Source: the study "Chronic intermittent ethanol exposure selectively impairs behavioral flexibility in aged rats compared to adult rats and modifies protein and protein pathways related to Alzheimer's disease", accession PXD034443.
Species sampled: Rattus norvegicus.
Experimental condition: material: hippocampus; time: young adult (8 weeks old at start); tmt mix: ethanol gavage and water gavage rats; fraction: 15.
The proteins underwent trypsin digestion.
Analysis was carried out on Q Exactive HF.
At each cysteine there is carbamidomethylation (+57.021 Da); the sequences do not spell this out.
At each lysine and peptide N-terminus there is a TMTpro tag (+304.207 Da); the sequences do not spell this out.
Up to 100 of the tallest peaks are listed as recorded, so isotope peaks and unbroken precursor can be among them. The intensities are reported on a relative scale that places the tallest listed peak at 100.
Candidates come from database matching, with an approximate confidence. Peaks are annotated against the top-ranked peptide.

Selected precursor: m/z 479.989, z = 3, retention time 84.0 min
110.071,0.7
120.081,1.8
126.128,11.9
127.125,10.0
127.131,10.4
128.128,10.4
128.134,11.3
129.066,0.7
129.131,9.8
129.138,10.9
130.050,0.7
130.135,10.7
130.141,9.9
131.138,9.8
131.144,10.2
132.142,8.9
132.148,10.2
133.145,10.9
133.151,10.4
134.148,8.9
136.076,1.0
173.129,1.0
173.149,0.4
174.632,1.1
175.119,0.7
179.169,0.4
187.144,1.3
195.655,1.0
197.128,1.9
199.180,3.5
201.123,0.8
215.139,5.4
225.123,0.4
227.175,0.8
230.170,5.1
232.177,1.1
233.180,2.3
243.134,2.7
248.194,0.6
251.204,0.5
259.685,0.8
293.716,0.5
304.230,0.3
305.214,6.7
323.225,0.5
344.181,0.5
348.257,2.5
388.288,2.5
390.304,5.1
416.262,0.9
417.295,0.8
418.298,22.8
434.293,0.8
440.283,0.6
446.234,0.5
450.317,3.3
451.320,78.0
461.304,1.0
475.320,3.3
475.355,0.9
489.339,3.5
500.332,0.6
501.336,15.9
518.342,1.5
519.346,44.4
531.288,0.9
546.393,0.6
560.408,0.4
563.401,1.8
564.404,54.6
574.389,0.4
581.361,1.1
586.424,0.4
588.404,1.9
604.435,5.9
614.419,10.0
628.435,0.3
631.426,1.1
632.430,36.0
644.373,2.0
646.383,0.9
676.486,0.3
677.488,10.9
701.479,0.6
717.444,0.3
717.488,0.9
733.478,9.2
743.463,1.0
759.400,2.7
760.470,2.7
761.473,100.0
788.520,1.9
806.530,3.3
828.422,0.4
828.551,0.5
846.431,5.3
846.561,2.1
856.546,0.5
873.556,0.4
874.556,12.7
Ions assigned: y1+ +K (451.320), y2+ +L (564.404), y3+ +I (677.488), y4+ +E (806.530), b1+ +I (418.298), b2+ +T (519.346), b3+ +I (632.430), b4+ +E (761.473), b5+ +I (874.556), y1-NH3+ (434.293), y2-H2O+ (546.393), y4-H2O+ (788.520), b2-H2O+ (501.336), b3-H2O+ (614.419), b4-H2O+ (743.463), b5-H2O+ (856.546), a1+ (390.304), a3+ (604.435), a4+ (733.478), a5+ (846.561), internal-TI-CO (187.144), internal-TI-H2O (197.128), internal-IL-CO (199.180), internal-TI (215.139), internal-IE-H2O (225.123), internal-IL (227.175), internal-IE (243.134), internal-TIE (344.181), whole tag (305.214), tag reporter (126.128), tag reporter (127.125), tag reporter (127.131), tag reporter (128.128), tag reporter (128.134), tag reporter (129.131), tag reporter (129.138), tag reporter (130.135), tag reporter (130.141), tag reporter (131.138), tag reporter (131.144), tag reporter (132.142), tag reporter (132.148), tag reporter (133.145), tag reporter (133.151), tag reporter (134.148)
Rank 1: ITIEILK (prob. 0.60); or ITLELLK (prob. 0.35)
These differ only by I and L, which have the same mass.
Precursor neutral mass: 1436.945 Da